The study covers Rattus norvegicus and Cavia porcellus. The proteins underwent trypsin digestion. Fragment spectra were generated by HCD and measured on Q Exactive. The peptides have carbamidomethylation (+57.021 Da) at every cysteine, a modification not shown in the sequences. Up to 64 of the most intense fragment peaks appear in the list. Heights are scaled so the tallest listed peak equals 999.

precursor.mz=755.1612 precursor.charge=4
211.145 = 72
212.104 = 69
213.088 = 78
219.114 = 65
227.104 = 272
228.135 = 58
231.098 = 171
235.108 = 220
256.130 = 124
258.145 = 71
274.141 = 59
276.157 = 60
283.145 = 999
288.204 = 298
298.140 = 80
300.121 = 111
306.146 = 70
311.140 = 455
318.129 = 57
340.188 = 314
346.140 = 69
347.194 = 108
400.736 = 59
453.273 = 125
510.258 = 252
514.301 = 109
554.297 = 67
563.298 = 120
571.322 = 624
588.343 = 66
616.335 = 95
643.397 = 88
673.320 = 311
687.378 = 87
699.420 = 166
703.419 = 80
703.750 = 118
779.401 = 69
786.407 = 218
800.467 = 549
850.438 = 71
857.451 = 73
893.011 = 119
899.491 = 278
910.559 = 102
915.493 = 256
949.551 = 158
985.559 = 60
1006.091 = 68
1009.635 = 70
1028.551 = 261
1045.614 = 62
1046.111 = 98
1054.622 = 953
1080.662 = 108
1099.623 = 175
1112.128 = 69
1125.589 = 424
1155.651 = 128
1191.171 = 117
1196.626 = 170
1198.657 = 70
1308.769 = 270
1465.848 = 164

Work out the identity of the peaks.
288.20,y2+
514.30,y4+
571.32,y5+
699.42,y6+
800.47,y7+
400.74,y7++
915.49,y8+
1099.62,y10+
1465.85,y14+
893.01,y16++
949.55,y17++
1006.09,y18++
1054.62,y19++
703.42,y19+++
1112.13,y20++
1155.65,y21++
1191.17,y22++
274.14,b3+
554.30,y5-NH3+
1045.61,y19-H2O++
1046.11,y19-NH3++
256.13,b3-H2O+
211.15,internal-PI
213.09,internal-DP
219.11,internal-FA
227.10,internal-PE
231.10,internal-TE
235.11,internal-SF
300.12,internal-SDP
306.15,internal-SFA
318.13,internal-TES
340.19,internal-PEI
643.40,internal-PILYR
703.75,y19+++ isotope

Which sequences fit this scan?
TATESFASDPILYRPVAVALDTKGPEIR
P(correct): 0.99

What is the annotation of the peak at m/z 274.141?
m/z 274.141 corresponds to b3+, i.e. the first 3 residues (TAT), charge 1+.

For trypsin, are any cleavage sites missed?
Missed cleavages: 1; C-terminal to K23.

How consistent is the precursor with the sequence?
Calc. m/z 755.1540, error +9.5 ppm.